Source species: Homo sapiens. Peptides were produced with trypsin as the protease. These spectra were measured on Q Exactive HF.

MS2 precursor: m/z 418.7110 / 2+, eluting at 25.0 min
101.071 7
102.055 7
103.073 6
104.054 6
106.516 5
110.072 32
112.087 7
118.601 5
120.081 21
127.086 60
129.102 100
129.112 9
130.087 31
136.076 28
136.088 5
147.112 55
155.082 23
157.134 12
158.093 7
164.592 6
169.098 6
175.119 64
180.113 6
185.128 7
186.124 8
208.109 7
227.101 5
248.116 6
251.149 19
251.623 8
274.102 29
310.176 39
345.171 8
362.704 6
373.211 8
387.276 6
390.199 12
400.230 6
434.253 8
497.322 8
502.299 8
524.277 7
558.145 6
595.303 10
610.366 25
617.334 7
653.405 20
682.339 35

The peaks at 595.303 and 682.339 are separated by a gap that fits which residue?
The separation is 87.036, consistent with serine (S) at residue mass 87.032.

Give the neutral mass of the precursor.
With 1.00728 as the proton mass, (m/z − 1.00728) × 2 = 835.407 Da.

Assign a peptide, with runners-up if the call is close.
1. GPSADVYK	almost certain, 99%

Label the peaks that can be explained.
127.086 [a2]; 129.102 [y1-H2O]; 130.087 [y1-NH3]; 136.076 [immonium Y]; 147.112 [y1]; 155.082 [b2]; 274.102 [internal SAD]; 310.176 [y2]; 390.199 [y7^2+]; 595.303 [y5]; 682.339 [y6]

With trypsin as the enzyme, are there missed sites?
Zero missed sites.

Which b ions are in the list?
b2.

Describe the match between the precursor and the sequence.
Error in ppm: -0.2 (calculated m/z 418.7111).